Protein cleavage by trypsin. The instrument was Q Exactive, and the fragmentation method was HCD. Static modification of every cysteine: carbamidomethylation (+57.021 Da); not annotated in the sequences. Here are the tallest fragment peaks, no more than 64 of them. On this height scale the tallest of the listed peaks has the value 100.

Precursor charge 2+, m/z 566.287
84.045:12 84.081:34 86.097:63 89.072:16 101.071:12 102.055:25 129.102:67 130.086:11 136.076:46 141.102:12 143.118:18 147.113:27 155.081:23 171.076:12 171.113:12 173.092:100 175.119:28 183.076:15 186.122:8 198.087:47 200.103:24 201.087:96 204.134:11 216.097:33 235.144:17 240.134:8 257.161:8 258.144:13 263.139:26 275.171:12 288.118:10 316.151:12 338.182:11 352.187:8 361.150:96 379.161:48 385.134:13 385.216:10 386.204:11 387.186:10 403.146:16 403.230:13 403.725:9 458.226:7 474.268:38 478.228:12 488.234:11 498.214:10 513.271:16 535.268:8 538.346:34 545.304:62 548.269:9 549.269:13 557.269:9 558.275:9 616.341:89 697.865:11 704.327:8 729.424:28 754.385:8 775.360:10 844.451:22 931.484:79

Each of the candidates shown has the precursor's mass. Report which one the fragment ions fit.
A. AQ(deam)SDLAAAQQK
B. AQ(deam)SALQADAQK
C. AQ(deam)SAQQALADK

Choice A (AQ(deam)SDLAAAQQK).

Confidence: 98%
Labelled peaks: 147.113 [y1]; 275.171 [y2]; 403.230 [y3]; 474.268 [y4]; 545.304 [y5]; 616.341 [y6]; 729.424 [y7]; 844.451 [y8]; 931.484 [y9]; 201.087 [b2]; 288.118 [b3]; 403.146 [b4]; 129.102 [y1-H2O]; 130.086 [y1-NH3]; 257.161 [y2-H2O]; 258.144 [y2-NH3]; 385.216 [y3-H2O]; 386.204 [y3-NH3]; 183.076 [b2-H2O]; 385.134 [b4-H2O]; 498.214 [b5-H2O]; 173.092 [a2]; 200.103 [internal AQ]; 316.151 [internal SDL]; 387.186 [internal SDLA]; 84.045 [Q-NH3 immonium]; 84.081 [K-NH3 immonium]; 86.097 [L/I immonium]; 101.071 [Q immonium]